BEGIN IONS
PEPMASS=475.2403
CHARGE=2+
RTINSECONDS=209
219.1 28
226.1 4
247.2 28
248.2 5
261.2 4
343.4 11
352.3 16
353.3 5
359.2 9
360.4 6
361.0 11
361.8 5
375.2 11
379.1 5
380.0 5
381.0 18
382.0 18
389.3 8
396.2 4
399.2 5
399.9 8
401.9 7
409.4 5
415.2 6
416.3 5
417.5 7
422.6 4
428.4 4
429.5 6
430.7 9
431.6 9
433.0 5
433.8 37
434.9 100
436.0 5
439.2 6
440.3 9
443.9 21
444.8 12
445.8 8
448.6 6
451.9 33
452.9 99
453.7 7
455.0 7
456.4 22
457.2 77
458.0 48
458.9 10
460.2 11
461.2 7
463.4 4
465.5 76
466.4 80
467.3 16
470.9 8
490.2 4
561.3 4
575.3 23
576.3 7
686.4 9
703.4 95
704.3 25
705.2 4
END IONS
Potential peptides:
1) FVQDAQNK | 0.99
PTMs: none
Chemical formula: C41H64N12O14
Calculated monoisotopic mass: 948.4665 Da
Intensity explained: 30%
Protein: Phosphatidylinositide phosphatase SAC2 (Inpp5f, Q8CDA1)
Location: 964-971
Precursor neutral mass: 948.466 Da
Stretches of unproven order: F1-V2, N7-K8
Fragment matches: a2 at 219.1, b2 at 247.2, y2 at 261.2, y6++ at 352.3, b3 at 375.2, y3 at 389.3, y4 at 460.2, precursor-H2O++ at 466.4, b4 at 490.2, b5 at 561.3, y5 at 575.3, y5 13C at 576.3, y6 at 703.4, y6 13C at 704.3

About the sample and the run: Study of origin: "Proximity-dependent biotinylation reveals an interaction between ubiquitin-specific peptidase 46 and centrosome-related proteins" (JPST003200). Sampled organism(s): Mus musculus. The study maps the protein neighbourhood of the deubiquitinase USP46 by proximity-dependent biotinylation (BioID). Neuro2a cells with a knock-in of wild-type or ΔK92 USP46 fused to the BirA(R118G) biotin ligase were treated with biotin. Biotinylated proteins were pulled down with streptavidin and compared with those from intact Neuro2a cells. Sample conditions: strain: Neuro2a; material: cells; treatment: biotin; extract: streptavidin pull-down, SDS-PAGE gel slice, in-gel trypsin digest; method: nanoLC C18, LTQ-Orbitrap Velos Pro, data-dependent CID. Protease used: trypsin. Fragments were measured at unit resolution, so match them within 0.5 m/z.